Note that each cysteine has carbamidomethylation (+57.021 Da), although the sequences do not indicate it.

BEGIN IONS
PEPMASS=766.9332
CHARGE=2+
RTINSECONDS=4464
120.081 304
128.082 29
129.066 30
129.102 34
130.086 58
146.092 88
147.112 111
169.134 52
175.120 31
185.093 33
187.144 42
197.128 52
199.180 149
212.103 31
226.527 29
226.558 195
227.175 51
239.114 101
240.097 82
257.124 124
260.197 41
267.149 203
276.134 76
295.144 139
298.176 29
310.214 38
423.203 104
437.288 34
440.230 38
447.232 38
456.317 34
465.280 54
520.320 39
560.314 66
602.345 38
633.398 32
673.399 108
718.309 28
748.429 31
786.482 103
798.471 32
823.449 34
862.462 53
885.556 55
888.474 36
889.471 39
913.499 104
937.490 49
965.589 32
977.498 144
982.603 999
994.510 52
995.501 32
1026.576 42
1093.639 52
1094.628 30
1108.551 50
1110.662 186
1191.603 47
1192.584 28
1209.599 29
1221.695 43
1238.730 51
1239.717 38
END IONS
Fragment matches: none
Likeliest peptide: unknown
Neutral mass: 1531.852 Da

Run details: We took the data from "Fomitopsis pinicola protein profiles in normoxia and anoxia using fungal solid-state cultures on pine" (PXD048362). The biological material was derived from Fomitopsis pinicola. Proteins were digested with trypsin. Instrument for these spectra: Orbitrap Exploris 480.